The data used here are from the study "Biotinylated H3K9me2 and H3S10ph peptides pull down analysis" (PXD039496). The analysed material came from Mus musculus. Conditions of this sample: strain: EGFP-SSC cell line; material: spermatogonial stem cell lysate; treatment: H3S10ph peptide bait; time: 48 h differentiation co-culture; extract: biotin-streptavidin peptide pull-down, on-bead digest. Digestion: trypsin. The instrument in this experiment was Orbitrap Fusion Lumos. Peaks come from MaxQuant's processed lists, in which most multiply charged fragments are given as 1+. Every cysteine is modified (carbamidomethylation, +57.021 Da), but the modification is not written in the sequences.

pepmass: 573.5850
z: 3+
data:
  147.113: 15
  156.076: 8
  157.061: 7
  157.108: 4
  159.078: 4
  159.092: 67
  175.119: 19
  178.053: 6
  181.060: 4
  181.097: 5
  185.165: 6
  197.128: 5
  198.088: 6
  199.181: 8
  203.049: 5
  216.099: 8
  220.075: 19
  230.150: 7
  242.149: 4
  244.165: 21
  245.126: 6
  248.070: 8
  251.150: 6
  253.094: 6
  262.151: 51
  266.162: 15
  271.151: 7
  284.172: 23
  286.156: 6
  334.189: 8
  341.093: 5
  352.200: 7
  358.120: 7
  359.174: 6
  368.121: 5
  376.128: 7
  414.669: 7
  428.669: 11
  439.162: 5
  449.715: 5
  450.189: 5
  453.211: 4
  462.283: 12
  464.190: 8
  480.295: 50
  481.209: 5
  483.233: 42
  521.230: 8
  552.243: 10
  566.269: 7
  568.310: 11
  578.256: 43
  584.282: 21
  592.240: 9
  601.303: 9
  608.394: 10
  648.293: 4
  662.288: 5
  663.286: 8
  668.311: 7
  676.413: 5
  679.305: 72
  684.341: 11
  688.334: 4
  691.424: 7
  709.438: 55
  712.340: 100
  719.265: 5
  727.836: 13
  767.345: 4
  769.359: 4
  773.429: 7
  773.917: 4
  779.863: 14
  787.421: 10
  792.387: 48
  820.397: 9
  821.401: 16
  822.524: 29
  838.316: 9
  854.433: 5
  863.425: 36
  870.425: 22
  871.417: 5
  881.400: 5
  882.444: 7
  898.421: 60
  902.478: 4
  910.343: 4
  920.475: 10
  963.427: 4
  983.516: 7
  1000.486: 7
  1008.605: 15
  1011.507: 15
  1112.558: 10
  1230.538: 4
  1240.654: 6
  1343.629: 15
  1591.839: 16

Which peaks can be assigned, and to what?
175.119: y1
262.151: y2
521.230: y5
578.256: y6
679.305: y7
792.387: y8
863.425: y9
1000.486: y10
1230.538: y12
1343.629: y13
779.863: y15(2+)
248.070: b2
376.128: b3
719.265: b6
428.669: b7(2+)
464.190: b8(2+)
157.108: y1-H2O
245.126: y2-NH3
359.174: y3-H2O
727.836: y14-NH3(2+)
358.120: b3-H2O
838.316: b7-H2O
910.343: b8-NH3
663.286: b13-NH3(2+)
220.075: a2
198.088: internal TGG-H2O
216.099: internal TGG
368.121: internal DDH
439.162: internal DDHA
481.209: internal LDDH

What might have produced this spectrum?
- CSQLDDHAITGGSDSR - 99%

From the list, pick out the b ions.
b2, b3, b6, b7 and b8.